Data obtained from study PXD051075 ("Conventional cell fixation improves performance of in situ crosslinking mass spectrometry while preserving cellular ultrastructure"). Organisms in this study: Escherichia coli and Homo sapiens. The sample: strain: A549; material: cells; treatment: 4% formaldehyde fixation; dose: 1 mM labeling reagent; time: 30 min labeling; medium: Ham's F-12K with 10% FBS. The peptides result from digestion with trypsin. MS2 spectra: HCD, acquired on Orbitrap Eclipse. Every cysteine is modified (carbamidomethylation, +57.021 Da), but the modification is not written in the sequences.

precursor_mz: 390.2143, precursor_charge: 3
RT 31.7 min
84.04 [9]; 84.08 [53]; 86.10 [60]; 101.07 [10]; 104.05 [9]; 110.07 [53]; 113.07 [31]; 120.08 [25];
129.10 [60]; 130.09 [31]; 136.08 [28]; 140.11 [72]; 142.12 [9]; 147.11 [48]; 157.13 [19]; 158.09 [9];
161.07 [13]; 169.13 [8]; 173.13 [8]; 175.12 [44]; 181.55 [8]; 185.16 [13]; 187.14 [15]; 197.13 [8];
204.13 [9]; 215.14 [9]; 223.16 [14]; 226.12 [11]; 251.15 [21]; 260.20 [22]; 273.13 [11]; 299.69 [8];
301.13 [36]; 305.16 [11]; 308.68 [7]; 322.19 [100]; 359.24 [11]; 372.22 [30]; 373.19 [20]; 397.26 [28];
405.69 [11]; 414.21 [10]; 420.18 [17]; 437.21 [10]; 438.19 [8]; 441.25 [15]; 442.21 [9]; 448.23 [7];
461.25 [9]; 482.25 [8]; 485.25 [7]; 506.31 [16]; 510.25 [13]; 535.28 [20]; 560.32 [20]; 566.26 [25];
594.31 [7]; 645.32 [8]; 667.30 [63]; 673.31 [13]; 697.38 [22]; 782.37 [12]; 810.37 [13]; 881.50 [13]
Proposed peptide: VGMK(prop)HYHLK, very likely
Modifications: propionylation on K4
Molecular formula: C54H85N15O12S
Precursor error: -1.0 ppm
Intensity explained: 41%
Protein: Large ribosomal subunit protein uL15 (RPL27A, P46776)
Observed mass: 1167.621 Da
Stretches of unproven order: G2-M3
Ions assigned:
84.04 [9] "?"; 84.08 [53] "K-NH3 immonium"; 86.10 [60] "L/I immonium"; 101.07 [10] "?"; 104.05 [9] "M immonium"; 110.07 [53] "H immonium"; 113.07 [31] "?"; 120.08 [25] "?";
129.10 [60] "a2"; 130.09 [31] "y1-NH3"; 136.08 [28] "Y immonium"; 140.11 [72] "?"; 142.12 [9] "?"; 147.11 [48] "y1"; 157.13 [19] "?"; 158.09 [9] "?";
161.07 [13] "?"; 169.13 [8] "?"; 173.13 [8] "?"; 175.12 [44] "?"; 181.55 [8] "?"; 185.16 [13] "?"; 187.14 [15] "?"; 197.13 [8] "?";
204.13 [9] "?"; 215.14 [9] "?"; 223.16 [14] "?"; 226.12 [11] "?"; 251.15 [21] "?"; 260.20 [22] "y2"; 273.13 [11] "?"; 299.69 [8] "?";
301.13 [36] "?"; 305.16 [11] "b5^2"; 308.68 [7] "?"; 322.19 [100] "?"; 359.24 [11] "?"; 372.22 [30] "?"; 373.19 [20] "internal GMK(prop)"; 397.26 [28] "y3";
405.69 [11] "?"; 414.21 [10] "internal YHL"; 420.18 [17] "?"; 437.21 [10] "?"; 438.19 [8] "internal HYH"; 441.25 [15] "y6^2"; 442.21 [9] "?"; 448.23 [7] "?";
461.25 [9] "?"; 482.25 [8] "?"; 485.25 [7] "internal K(prop)HY"; 506.31 [16] "?"; 510.25 [13] "internal GMK(prop)H"; 535.28 [20] "y8^2"; 560.32 [20] "y4"; 566.26 [25] "?";
594.31 [7] "?"; 645.32 [8] "?"; 667.30 [63] "?"; 673.31 [13] "?"; 697.38 [22] "y5"; 782.37 [12] "?"; 810.37 [13] "?"; 881.50 [13] "y6"